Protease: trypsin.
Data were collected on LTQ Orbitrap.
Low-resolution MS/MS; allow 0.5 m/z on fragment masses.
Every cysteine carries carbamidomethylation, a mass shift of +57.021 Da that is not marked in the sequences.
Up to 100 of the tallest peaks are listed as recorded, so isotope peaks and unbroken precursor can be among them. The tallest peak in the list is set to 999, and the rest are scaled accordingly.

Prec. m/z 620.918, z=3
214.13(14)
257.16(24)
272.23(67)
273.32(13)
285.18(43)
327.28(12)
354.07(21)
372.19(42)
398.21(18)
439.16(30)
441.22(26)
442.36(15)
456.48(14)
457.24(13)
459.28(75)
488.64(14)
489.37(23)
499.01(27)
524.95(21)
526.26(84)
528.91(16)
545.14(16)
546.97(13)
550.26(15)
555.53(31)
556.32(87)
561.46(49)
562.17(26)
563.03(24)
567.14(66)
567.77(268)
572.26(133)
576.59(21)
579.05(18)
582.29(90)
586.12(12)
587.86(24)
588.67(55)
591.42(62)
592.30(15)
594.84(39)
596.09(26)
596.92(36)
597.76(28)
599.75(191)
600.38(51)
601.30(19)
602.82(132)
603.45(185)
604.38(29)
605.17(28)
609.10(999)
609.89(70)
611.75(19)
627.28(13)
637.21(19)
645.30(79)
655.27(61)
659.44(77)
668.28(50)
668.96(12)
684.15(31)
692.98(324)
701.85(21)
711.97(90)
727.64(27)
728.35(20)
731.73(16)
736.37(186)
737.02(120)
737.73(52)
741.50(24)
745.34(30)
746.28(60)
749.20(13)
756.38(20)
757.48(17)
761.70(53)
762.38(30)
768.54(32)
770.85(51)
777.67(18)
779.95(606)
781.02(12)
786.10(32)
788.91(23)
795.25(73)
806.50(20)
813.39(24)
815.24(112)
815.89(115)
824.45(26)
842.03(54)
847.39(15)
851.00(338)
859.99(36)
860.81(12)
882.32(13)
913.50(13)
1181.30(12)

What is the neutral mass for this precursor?
The neutral mass is 1859.732 Da, from (m/z − 1.00728) × 3.

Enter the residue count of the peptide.
Length: 18 residues.

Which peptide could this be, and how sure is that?
AAAASSWSDNSGTESS[Phospho]PR
Probability: 98%

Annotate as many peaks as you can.
y2 (272.23) | b4 (285.18) | b5 (372.19) | y3 (439.16) | b6-H2O (441.22) | b6 (459.28) | y4 (526.26) | y10-H2O++ (556.32) | y11-H2O++ (599.75) | y11++ (609.10) | b7 (645.30) | y5 (655.27) | y12-H2O++ (692.98) | y12++ (701.85) | b15++ (711.97) | y13-H2O++ (736.37) | y13++ (745.34) | y6 (756.38) | y14-H2O++ (779.95) | y14++ (788.91) | y7 (813.39) | y15-H2O++ (815.24) | y15++ (824.45) | y16-H2O++ (851.00) | y16++ (859.99)

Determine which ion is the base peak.
You are looking at y11++ at m/z 609.10, which corresponds to the last 11 residues (SDNSGTESSPR), charge 2+.